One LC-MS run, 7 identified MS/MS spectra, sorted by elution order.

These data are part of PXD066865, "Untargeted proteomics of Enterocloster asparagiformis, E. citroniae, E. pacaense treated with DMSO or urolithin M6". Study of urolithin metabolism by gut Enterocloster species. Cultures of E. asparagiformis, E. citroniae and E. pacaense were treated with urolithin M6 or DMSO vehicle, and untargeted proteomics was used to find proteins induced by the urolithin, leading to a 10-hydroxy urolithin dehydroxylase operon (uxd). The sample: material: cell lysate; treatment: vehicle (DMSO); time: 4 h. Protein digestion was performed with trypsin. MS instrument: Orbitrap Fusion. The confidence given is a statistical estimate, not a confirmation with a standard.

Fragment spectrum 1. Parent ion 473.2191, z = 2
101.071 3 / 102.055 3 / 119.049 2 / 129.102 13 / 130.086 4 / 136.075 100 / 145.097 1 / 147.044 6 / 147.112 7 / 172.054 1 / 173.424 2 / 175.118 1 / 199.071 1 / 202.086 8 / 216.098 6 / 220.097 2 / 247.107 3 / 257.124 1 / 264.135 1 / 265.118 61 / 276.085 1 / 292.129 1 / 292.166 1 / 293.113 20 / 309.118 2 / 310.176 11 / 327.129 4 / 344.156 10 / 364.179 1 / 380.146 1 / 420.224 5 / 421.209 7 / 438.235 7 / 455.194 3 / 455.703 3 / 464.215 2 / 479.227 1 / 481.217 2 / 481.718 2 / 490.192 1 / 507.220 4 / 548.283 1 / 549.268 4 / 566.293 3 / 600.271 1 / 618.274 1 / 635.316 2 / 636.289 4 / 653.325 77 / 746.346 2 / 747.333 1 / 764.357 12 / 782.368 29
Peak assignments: 147.112 is y1 | 310.176 is y2 | 438.235 is y3 | 566.293 is y4 | 653.325 is y5 | 782.368 is y6 | 293.113 is b2 | 380.146 is b3 | 129.102 is y1-H2O | 130.086 is y1-NH3 | 292.166 is y2-H2O | 420.224 is y3-H2O | 421.209 is y3-NH3 | 548.283 is y4-H2O | 549.268 is y4-NH3 | 635.316 is y5-H2O | 764.357 is y6-H2O | 490.192 is b4-H2O | 265.118 is a2 | 464.215 is parent-H2O²⁺ | 216.098 is internal-SQ | 257.124 is internal-QQ | 264.135 is internal-QY-CO | 292.129 is internal-QY | 344.156 is internal-SQQ | 507.220 is internal-SQQY | 101.071 is imm Q | 102.055 is imm E | 136.075 is imm Y
Peptide matches: {"YESQQYK": "99%"}
Monoisotopic mass: 944.4240 Da; Intensity explained: 88%; Backbone bonds with an ion: 6 of 6; Stretches of unproven order: none

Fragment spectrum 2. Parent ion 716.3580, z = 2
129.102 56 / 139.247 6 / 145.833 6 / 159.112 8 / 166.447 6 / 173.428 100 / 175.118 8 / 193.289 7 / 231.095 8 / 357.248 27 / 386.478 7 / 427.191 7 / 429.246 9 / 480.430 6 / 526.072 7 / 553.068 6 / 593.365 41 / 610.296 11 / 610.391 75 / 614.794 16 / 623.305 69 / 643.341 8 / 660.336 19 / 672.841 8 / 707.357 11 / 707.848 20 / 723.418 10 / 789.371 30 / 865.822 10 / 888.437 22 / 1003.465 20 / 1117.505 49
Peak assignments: 175.118 is y1 | 660.336 is y5 | 789.371 is y6 | 888.437 is y7 | 1003.465 is y8 | 1117.505 is y9 | 623.305 is y10²⁺ | 672.841 is y11²⁺ | 429.246 is b4 | 643.341 is b6 | 614.794 is y10-NH3²⁺ | 159.112 is a2 | 707.357 is parent-H2O²⁺ | 707.848 is parent-NH3²⁺
Peptide matches: {"SVKNDVEIENER": "99%"}
Monoisotopic mass: 1430.7001 Da; Intensity explained: 43%; Backbone bonds with an ion: 8 of 11; Stretches of unproven order: I8-E11

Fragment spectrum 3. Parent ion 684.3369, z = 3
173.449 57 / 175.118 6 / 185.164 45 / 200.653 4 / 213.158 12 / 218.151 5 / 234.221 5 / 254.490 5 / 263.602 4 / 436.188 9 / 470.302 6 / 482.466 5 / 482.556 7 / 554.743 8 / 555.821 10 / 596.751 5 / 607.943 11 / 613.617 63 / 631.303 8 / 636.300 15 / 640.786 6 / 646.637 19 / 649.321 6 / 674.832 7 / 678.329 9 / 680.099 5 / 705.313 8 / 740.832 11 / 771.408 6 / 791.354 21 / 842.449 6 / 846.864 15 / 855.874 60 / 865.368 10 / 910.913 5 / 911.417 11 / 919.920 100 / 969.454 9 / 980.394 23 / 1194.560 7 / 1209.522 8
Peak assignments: 218.151 is y2 | 436.188 is y4 | 636.300 is y6 | 865.368 is y8 | 980.394 is y9 | 554.743 is y10²⁺ | 1209.522 is y11 | 640.786 is y12²⁺ | 705.313 is y13²⁺ | 740.832 is y14²⁺ | 791.354 is y15²⁺ | 855.874 is y16²⁺ | 919.920 is y17²⁺ | 613.617 is y17³⁺ | 969.454 is y18²⁺ | 646.637 is y18³⁺ | 213.158 is b2 | 470.302 is b4 | 842.449 is b8 | 596.751 is y11-NH3²⁺ | 846.864 is y16-H2O²⁺ | 910.913 is y17-H2O²⁺ | 911.417 is y17-NH3²⁺ | 185.164 is a2 | 678.329 is parent-H2O³⁺
Peptide matches: {"IVKETAEATKDNDSLGC[+58.0055]AK": "90%"}

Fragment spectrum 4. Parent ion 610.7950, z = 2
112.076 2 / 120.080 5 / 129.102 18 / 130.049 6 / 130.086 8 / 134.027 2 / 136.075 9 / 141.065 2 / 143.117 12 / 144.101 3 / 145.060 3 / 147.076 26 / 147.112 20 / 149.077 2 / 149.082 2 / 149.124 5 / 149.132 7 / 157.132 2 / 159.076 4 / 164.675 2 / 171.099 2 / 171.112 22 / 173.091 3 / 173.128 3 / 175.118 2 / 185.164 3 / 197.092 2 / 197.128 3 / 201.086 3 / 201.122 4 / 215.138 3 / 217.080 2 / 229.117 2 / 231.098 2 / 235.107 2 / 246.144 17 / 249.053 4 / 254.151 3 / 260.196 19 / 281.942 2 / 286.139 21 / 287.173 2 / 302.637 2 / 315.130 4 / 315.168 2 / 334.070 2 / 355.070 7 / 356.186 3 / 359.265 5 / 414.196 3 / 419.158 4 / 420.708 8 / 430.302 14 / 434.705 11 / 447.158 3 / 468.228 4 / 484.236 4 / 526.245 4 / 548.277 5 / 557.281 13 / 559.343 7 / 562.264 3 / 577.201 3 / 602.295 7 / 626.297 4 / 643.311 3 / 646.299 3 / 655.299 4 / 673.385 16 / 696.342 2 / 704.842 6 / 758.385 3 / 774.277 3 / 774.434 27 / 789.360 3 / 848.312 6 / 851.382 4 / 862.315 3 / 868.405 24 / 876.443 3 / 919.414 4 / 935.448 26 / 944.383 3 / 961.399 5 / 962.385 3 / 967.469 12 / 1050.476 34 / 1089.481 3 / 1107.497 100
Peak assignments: 147.112 is y1 | 260.196 is y2 | 359.265 is y3 | 430.302 is y4 | 559.343 is y5 | 673.385 is y6 | 774.434 is y7 | 935.448 is y8 | 468.228 is y8²⁺ | 1050.476 is y9 | 1107.497 is y10 | 171.112 is b2 | 286.139 is b3 | 447.158 is b4 | 862.315 is b8 | 961.399 is b9 | 129.102 is y1-H2O | 130.086 is y1-NH3 | 1089.481 is y10-H2O | 143.117 is a2 | 419.158 is a4 | 173.091 is internal-EA-CO | 201.086 is internal-EA | 315.130 is internal-NEA | 334.070 is internal-GDC[+58.0055] | 414.196 is internal-NEAV
Peptide matches: {"IGDC[+58.0055]TNEAVLK": "90%"}

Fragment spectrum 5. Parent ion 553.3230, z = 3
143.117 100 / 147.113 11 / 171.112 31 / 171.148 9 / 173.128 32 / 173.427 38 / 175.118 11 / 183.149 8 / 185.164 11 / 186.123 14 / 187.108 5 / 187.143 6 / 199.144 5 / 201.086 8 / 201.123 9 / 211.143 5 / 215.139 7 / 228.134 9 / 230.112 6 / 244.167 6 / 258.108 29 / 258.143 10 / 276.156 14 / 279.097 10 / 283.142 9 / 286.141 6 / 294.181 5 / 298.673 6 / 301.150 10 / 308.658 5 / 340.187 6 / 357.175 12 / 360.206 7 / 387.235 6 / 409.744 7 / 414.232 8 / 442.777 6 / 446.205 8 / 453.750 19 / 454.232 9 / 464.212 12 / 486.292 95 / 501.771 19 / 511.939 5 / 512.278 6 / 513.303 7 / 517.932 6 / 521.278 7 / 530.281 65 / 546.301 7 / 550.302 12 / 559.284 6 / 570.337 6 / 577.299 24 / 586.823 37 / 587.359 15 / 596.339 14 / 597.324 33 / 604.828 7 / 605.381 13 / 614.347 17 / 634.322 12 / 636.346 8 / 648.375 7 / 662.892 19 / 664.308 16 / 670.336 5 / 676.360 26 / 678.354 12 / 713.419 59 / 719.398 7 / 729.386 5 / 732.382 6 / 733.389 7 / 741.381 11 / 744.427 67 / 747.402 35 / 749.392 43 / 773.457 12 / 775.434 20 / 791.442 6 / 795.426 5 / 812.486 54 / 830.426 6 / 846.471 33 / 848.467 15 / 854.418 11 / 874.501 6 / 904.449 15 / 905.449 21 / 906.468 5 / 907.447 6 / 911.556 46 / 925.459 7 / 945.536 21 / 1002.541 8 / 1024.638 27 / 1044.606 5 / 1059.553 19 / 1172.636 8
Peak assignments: 147.113 is y1 | 276.156 is y2 | 486.292 is y4 | 614.347 is y5 | 713.419 is y6 | 812.486 is y7 | 911.556 is y8 | 1024.638 is y9 | 605.381 is y11²⁺ | 662.892 is y12²⁺ | 744.427 is y13²⁺ | 171.112 is b2 | 634.322 is b6 | 747.402 is b7 | 846.471 is b8 | 945.536 is b9 | 1044.606 is b10 | 258.143 is y2-H2O | 596.339 is y5-H2O | 597.324 is y5-NH3 | 298.673 is y5-H2O²⁺ | 308.658 is b6-H2O²⁺ | 729.386 is b7-H2O | 143.117 is a2 | 171.148 is internal-VV-CO | 183.149 is internal-PI-CO | 186.123 is internal-GK | 199.144 is internal-VV | 211.143 is internal-PI | 228.134 is internal-VQ | 279.097 is internal-YD | 301.150 is internal-DGK | 340.187 is internal-PIE | 414.232 is internal-DGKI | 464.212 is internal-YDGK
Peptide matches: {"GLYDGKIVVVQPIEK": "99%"}
Monoisotopic mass: 1656.9451 Da; Intensity explained: 51%; Backbone bonds with an ion: 11 of 14; Stretches of unproven order: G1-L2, G5-K6, P12-I13

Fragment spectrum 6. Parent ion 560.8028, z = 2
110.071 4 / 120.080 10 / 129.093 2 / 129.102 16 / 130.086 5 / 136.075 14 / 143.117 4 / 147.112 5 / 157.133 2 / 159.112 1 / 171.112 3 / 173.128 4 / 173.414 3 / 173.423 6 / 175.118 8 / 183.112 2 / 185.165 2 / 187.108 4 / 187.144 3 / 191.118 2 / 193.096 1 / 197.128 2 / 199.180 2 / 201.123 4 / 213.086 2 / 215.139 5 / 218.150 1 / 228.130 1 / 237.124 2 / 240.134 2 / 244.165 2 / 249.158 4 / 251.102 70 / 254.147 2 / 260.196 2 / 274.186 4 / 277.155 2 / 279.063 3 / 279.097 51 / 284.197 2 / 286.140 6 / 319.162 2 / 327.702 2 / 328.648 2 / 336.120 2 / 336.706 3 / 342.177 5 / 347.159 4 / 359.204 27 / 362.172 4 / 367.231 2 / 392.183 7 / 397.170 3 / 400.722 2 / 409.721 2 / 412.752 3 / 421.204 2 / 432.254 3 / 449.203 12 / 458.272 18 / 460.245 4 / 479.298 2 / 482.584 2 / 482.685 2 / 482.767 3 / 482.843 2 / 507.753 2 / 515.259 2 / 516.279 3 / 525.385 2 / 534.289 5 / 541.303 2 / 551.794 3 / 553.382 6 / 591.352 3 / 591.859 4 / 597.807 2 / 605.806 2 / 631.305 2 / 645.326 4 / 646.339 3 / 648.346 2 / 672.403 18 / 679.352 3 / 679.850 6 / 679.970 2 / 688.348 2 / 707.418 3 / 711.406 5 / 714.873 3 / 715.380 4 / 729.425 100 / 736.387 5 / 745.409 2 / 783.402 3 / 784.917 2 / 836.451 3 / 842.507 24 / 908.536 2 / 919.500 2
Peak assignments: 175.118 is y1 | 359.204 is y3 | 458.272 is y4 | 672.403 is y6 | 336.706 is y6²⁺ | 729.425 is y7 | 842.507 is y8 | 279.097 is b2 | 392.183 is b3 | 449.203 is b4 | 342.177 is y3-NH3 | 327.702 is y6-H2O²⁺ | 412.752 is y8-H2O²⁺ | 645.326 is b6-H2O | 251.102 is a2 | 551.794 is parent-H2O²⁺ | 143.117 is internal-LG-CO | 171.112 is internal-LG | 173.128 is internal-TV-CO | 183.112 is internal-TV-H2O | 187.144 is internal-LT-CO | 197.128 is internal-VP | 201.123 is internal-TV | 215.139 is internal-LT | 249.158 is internal-YL-CO | 277.155 is internal-YL | 284.197 is internal-LGL | 136.075 is imm Y
Peptide matches: {"DYLGLTVPSR": "99%"}
Monoisotopic mass: 1119.5924 Da; Intensity explained: 65%; Backbone bonds with an ion: 6 of 9; Stretches of unproven order: D1-Y2, L5-T6, P8-S9

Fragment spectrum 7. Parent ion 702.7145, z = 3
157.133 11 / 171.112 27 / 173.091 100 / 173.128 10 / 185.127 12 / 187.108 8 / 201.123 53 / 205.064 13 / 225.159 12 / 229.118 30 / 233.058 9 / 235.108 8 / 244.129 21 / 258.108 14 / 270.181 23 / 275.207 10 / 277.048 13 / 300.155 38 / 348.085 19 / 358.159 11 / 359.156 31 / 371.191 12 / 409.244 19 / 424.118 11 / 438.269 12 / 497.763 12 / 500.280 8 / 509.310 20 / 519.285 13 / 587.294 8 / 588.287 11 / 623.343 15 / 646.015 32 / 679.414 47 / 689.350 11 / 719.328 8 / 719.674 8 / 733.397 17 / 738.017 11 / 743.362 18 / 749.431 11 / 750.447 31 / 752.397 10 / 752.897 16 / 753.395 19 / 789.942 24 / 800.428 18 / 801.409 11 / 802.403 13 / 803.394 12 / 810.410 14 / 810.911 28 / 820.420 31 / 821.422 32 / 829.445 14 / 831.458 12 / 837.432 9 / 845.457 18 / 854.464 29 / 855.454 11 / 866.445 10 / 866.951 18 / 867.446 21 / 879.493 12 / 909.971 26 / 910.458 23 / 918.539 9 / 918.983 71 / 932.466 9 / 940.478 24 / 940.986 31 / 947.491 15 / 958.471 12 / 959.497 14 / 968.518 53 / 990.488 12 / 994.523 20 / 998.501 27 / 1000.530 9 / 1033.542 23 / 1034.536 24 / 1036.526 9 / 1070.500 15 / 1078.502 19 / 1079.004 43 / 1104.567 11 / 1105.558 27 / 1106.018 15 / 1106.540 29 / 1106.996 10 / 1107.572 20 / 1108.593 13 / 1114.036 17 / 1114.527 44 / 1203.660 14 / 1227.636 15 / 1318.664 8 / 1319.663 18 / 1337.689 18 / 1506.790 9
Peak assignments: 275.207 is y2 | 438.269 is y3 | 509.310 is y4 | 679.414 is y6 | 750.447 is y7 | 879.493 is y8 | 994.523 is y9 | 497.763 is y9²⁺ | 1337.689 is y12 | 733.397 is y13²⁺ | 789.942 is y14²⁺ | 854.464 is y15²⁺ | 918.983 is y16²⁺ | 968.518 is y17²⁺ | 646.015 is y17³⁺ | 171.112 is b2 | 270.181 is b3 | 500.280 is b9²⁺ | 1227.636 is b11 | 1319.663 is y12-H2O | 845.457 is y15-H2O²⁺ | 909.971 is y16-H2O²⁺ | 910.458 is y16-NH3²⁺ | 959.497 is y17-H2O²⁺ | 623.343 is b6-H2O | 258.108 is internal-EAG | 358.159 is internal-VEE | 371.191 is internal-EAGI
Peptide matches: {"GLVEELKTELDEAGIAYKK": "99%"}
Monoisotopic mass: 2105.1256 Da; Intensity explained: 33%; Backbone bonds with an ion: 14 of 18; Stretches of unproven order: G1-L2, T8-E9, G14-I15